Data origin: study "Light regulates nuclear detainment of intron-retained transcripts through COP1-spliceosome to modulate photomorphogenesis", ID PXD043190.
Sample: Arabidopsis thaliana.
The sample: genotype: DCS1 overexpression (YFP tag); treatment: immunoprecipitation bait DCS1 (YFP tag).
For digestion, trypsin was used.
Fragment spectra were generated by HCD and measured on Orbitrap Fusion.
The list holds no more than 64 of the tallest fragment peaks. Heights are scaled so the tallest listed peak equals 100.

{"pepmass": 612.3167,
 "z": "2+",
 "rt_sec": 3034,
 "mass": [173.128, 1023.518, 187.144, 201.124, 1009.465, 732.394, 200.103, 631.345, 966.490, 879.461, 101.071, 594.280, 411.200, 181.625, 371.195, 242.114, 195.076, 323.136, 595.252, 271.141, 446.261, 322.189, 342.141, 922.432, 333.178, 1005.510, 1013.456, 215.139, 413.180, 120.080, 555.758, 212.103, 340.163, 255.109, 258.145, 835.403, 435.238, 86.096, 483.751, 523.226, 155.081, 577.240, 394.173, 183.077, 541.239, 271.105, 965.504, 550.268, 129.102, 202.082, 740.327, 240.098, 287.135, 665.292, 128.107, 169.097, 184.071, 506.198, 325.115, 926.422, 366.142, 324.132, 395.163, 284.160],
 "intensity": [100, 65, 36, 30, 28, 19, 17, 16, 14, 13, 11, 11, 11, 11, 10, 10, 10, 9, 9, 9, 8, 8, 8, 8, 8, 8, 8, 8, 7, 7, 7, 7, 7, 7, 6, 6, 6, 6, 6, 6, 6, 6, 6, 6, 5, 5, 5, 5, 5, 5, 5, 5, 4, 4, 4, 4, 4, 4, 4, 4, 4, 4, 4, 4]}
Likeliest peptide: TVGSFTGGALADK (prob. 99%)
Chemical formula: C53H86N14O19
Backbone bonds with an ion: 7 of 12
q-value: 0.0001
Peptide ends: one end was not made by the enzyme
Order not shown by the fragments: T1-V2, G7-A9, A11-K13
Peak assignments: 173.13 a2+, 1023.52 y11+, 201.12 b2+, 732.39 y8+, 631.35 y7+, 966.49 y10+, 879.46 y9+, 371.20 internal ALAD, 446.26 y4+, 333.18 y3+, 1005.51 y11-H2O+, 120.08 immonium F, 258.15 b3+, 86.10 immonium L/I, 483.75 y10++, 129.10 y1-H2O+, 287.14 internal TGGA